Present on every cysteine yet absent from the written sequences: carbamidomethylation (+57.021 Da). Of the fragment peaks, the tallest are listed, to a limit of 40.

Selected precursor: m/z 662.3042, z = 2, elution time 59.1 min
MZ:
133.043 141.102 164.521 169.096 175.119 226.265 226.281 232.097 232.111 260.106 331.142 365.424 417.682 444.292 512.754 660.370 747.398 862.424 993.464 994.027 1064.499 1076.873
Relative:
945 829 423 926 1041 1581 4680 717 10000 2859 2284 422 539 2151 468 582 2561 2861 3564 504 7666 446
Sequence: CVAMDSTDGLVR, probability 0.99
Molecular formula: C52H90N16O20S2; Monoisotopic mass: 1322.5959 Da; Mass error: -1.5 ppm; Explained intensity: 76%; Bonds covered: 7 of 11; From protein: ATP synthase subunit beta, mitochondrial (ATP2, P38482); Taxon: Chlamydomonas reinhardtii; Residues the ladder does not order: C1-V2, T7-D8, G9-V11
What each peak is: 133.043 is a1; 175.119 is y1; 232.111 is a2; 260.106 is b2; 331.142 is b3; 444.292 is y4; 660.370 is y6; 747.398 is y7; 862.424 is y8; 993.464 is y9; 1064.499 is y10

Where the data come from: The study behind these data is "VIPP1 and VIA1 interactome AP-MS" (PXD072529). The study's record names Synechocystis sp. PCC 6803 and Chlamydomonas reinhardtii. Sample conditions: extract: co-immunoprecipitation eluate, in-gel trypsin digest. The digest was prepared with trypsin. Precursors were fragmented using HCD.